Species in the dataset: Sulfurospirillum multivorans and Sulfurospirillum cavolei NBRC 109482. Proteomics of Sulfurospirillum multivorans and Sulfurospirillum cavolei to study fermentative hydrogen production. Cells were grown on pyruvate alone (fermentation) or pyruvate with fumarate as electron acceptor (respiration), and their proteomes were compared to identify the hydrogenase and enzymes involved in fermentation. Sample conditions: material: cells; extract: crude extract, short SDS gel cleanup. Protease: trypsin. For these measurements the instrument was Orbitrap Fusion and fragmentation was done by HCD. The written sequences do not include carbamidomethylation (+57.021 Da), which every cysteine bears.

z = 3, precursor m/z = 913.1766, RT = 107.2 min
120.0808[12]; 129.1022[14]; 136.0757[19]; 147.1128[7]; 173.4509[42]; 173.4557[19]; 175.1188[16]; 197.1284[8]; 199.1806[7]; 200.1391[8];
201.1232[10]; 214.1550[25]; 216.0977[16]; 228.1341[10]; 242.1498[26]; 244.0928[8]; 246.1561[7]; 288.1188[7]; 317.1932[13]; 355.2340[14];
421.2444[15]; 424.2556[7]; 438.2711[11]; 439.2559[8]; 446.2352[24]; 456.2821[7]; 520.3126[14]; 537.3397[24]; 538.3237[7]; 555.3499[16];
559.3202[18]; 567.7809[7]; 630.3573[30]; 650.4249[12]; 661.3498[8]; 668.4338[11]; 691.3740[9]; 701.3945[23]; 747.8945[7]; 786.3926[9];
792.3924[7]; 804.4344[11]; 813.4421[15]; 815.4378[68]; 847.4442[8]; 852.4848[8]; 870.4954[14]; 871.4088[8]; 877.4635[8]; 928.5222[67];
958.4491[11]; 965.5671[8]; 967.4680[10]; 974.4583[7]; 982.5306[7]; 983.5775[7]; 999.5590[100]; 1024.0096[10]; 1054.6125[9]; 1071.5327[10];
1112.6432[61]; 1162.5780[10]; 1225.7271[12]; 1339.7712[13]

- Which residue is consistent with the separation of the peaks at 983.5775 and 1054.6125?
  The residue matching the gap of 71.0350 is alanine (A), residue mass 71.0371.

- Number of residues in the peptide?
  It has 26 residues.

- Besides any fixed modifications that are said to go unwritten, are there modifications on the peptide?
  The answer is no.

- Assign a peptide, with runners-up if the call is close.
  QILTVISDIADQTNLLALNAAIEAAR [99%]

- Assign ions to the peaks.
  175.1188 y1+, 200.1391 internal NL-CO, 201.1232 internal TV, 214.1550 a2+, 216.0977 internal TN, 228.1341 internal NL, 242.1498 b2+, 244.0928 internal DQ, 246.1561 y2+, 317.1932 y3+, 355.2340 b3+, 438.2711 b4-H2O+, 439.2559 b4-NH3+, 446.2352 y4+, 456.2821 b4+, 537.3397 b5-H2O+, 538.3237 b5-NH3+, 555.3499 b5+, 559.3202 y5+, 630.3573 y6+, 650.4249 b6-H2O+, 668.4338 b6+, 701.3945 y7+, 815.4378 y8+, 852.4848 b8-H2O+, 870.4954 b8+, 928.5222 y9+, 965.5671 b9-H2O+, 982.5306 y10-NH3+, 983.5775 b9+, 999.5590 y10+, 1054.6125 b10+, 1112.6432 y11+, 1225.7271 y12+, 1339.7712 y13+

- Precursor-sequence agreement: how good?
  Against the calculated m/z of 913.1747, the error is +2.1 ppm.

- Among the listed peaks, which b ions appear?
  b2, b3, b4, b5, b6, b8, b9 and b10.

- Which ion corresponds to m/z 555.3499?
  The ion at m/z 555.3499 is b5+, corresponding to the first 5 residues (QILTV), charge 1+.